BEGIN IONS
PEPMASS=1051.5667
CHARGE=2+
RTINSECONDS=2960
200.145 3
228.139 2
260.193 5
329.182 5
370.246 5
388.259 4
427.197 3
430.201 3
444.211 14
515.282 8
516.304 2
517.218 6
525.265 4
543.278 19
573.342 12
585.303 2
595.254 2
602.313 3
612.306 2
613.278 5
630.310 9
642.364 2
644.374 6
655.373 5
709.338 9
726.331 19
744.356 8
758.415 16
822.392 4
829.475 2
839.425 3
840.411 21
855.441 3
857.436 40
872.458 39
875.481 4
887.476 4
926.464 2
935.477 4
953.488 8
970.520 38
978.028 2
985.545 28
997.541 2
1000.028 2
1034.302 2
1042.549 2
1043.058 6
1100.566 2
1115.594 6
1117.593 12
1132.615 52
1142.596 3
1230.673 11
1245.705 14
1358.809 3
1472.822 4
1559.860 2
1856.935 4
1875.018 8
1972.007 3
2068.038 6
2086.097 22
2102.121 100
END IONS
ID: NITDVSNLIFINNAGQQIK
Reliability: high, 99%
Molecular formula: C92H152N26O30
Theoretical neutral mass: 2101.1168 Da
Mass error: +1.0 ppm
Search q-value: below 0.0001
Protein match: Hydrophobic/amphiphilic exporter-1, HAE1 family (SAMN05444388_101682, A0A1M5H3U1)
Location: 772-790
Ions assigned: [(260.193, "y2"), (388.259, "y3"), (573.342, "y5"), (644.374, "y6"), (758.415, "y7"), (872.458, "y8"), (985.545, "y9"), (1132.615, "y10"), (1245.705, "y11"), (1472.822, "y13"), (1559.860, "y14"), (887.476, "y16 2+"), (1875.018, "y17"), (329.182, "b3"), (444.211, "b4"), (543.278, "b5"), (630.310, "b6"), (744.356, "b7"), (857.436, "b8"), (970.520, "b9"), (1117.593, "b10"), (1230.673, "b11"), (370.246, "y3-H2O"), (855.441, "y8-NH3"), (1115.594, "y10-NH3"), (525.265, "b5-H2O"), (612.306, "b6-H2O"), (613.278, "b6-NH3"), (839.425, "b8-H2O"), (840.411, "b8-NH3"), (953.488, "b9-NH3"), (1100.566, "b10-NH3"), (515.282, "a5"), (602.313, "a6"), (1042.549, "prec-H2O 2+"), (1043.058, "prec-NH3 2+"), (2102.121, "prec")]

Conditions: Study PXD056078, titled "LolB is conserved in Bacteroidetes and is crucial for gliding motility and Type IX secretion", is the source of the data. Sample source (organism): Flavobacterium johnsoniae. Digestion was done with trypsin. Instrument for these spectra: timsTOF Pro.